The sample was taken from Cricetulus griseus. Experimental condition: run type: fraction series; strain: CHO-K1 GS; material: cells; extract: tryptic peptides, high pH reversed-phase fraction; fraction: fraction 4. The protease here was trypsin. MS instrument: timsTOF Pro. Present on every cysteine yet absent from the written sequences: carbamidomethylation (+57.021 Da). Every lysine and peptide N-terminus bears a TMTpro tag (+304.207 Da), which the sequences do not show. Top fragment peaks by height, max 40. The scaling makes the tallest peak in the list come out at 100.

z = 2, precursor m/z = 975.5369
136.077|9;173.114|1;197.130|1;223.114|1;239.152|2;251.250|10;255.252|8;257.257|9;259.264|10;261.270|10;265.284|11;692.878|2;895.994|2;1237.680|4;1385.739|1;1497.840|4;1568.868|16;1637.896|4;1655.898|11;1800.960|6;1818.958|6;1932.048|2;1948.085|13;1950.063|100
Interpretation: ERPPNPIEFLASYL, very likely, 90%
Modifications: only the fixed ones
Chemical formula: C85[13C]7H141N19[15N]2O25
Bond coverage: 6 of 13
Source protein: Protein dpy-30 homolog (Dpy30, G3HEW0)
Termini: one end was not made by the enzyme
Residues the ladder does not order: E1-E8
Ions assigned:
- imm. Y, 136.077
- b9++, 692.878
- b8, 1237.680
- b10, 1497.840
- b11, 1568.868
- b12-H2O, 1637.896
- b12, 1655.898
- b13-H2O, 1800.960
- b13, 1818.958
- precursor, 1950.063